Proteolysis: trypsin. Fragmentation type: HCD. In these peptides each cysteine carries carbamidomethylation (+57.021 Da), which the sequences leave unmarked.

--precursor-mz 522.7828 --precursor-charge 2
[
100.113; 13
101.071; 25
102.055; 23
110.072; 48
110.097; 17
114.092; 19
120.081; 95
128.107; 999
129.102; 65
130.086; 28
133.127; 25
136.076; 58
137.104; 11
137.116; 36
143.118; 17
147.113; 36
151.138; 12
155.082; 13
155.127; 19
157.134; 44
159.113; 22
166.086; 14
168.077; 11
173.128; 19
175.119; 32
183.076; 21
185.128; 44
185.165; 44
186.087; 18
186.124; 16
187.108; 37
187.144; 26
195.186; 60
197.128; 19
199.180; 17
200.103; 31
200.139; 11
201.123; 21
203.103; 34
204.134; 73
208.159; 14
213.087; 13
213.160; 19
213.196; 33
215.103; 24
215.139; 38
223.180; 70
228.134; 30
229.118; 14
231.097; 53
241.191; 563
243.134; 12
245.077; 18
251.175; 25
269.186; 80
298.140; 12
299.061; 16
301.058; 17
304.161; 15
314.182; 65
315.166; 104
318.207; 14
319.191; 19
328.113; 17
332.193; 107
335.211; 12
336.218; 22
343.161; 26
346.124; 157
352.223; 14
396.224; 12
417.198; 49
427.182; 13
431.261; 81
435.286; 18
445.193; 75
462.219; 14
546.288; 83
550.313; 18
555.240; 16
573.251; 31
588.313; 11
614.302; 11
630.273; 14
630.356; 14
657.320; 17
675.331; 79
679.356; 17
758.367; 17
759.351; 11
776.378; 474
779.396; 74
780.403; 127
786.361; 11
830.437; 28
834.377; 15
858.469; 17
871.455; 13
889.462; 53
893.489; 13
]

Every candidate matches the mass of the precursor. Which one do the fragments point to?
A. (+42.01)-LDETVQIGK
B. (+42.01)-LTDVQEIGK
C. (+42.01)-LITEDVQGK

Option C, (+42.01)-LITEDVQGK.

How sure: 99%
Fragment annotation:
| m/z | ion |
|---|---|
| 128.107 | a1 |
| 241.191 | a2 |
| 776.378 | y7 |
| 346.124 | internal TED |
| 332.193 | y3 |
| 315.166 | y3-NH3 |
| 546.288 | y5 |
| 431.261 | y4 |
| 269.186 | b2 |
| 675.331 | y6 |
| 445.193 | internal TEDV |
| 204.134 | y2 |
| 129.102 | y1-H2O |
| 314.182 | y3-H2O |
| 231.097 | internal TE |
| 889.462 | y8 |
| 215.139 | internal IT |
| 187.108 | y2-NH3 |
| 147.113 | y1 |
| 203.103 | internal TE-CO |
| 228.134 | internal VQ |
| 130.086 | y1-NH3 |
| 343.161 | internal DVQ |
| 187.144 | internal IT-CO |
| 101.071 | immonium Q |
| 251.175 | b2-H2O |
| 215.103 | internal DV |
| 102.055 | immonium E |
| 197.128 | internal IT-H2O |
| 186.087 | internal QG |
| 245.077 | internal ED |
| 758.367 | y7-H2O |
| 328.113 | internal TED-H2O |
| 657.320 | y6-H2O |
| 186.124 | y2-H2O |
| 352.223 | b3-H2O |
| 871.455 | y8-H2O |
| 213.087 | internal TE-H2O |
| 200.139 | internal VQ-CO |
| 614.302 | b5 |
| 759.351 | y7-NH3 |